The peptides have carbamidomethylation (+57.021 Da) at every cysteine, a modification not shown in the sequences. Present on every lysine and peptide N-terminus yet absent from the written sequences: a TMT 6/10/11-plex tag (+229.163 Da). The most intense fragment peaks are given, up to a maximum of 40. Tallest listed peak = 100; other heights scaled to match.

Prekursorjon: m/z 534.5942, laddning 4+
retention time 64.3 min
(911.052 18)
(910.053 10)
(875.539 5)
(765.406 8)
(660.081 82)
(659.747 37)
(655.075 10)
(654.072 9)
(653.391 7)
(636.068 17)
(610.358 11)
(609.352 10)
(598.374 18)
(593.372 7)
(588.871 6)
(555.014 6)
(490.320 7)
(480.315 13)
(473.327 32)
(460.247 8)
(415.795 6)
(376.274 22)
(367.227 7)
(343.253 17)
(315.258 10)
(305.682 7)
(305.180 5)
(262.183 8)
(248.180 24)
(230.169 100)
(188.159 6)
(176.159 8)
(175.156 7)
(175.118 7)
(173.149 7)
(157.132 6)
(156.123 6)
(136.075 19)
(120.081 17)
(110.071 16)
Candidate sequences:
1. LFSLKEEKPK	99%
PTMs: only the fixed ones; Calculated mass: 2134.3537 Da; Mass error: -2.8 ppm; Cleavages seen: 6 of 9; Organism: Mus musculus; Precursor neutral mass: 2134.348 Da
Peak labels:
y1	376.274
y2	473.327
y3(2+)	415.795
y4(2+)	480.315
y9(3+)	598.374
b1	343.253
b2	490.320
b6(2+)	588.871
b7(2+)	653.391
b8(3+)	555.014
a1	315.258
imm(F)	120.081
intact tag	230.169

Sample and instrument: The biological source of the sample is Mus musculus. Sample conditions: material: CD4+ T cell blasts; extract: streptavidin affinity purification; mixed: p110δ-AviTag vs control pull-down, unstimulated vs TCR-stimulated. Digestion was done with trypsin. Mass spectrometer Q Exactive Plus, fragmentation HCD.